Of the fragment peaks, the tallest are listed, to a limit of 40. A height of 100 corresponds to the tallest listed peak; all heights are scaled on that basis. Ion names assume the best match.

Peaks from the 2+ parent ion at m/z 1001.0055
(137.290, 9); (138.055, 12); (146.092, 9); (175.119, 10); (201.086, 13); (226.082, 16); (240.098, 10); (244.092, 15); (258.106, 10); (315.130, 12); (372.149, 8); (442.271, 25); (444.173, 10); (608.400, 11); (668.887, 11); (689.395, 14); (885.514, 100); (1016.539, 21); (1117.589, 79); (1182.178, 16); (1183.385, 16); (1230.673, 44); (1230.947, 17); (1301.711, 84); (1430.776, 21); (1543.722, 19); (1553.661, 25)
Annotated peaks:
ion	m/z
y8	885.514
y12	1301.711
y10	1117.589
y11	1230.673
y9	1016.539
internal EN-H2O	226.082
internal EN	244.092
y6	689.395
b2	201.086
b3	315.130
internal EQ-H2O	240.098
y1	175.119
b4	444.173
internal EQ	258.106
internal NEQ	372.149
Best candidate: AENEQQALTMPVIQSVSR
Estimated confidence: very strong
Modifications: none | Molecular formula: C83H141N25O30S | Precursor mass error: -1.6 ppm | Bonds covered: 10 of 17 | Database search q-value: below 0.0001 | Source protein: Uncharacterized protein (HMPREF9195_00544, A0AA87NTT5)

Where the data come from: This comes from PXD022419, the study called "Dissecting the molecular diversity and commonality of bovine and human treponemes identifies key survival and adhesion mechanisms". Enzymatic digestion was performed using trypsin. The spectra were recorded on Q Exactive.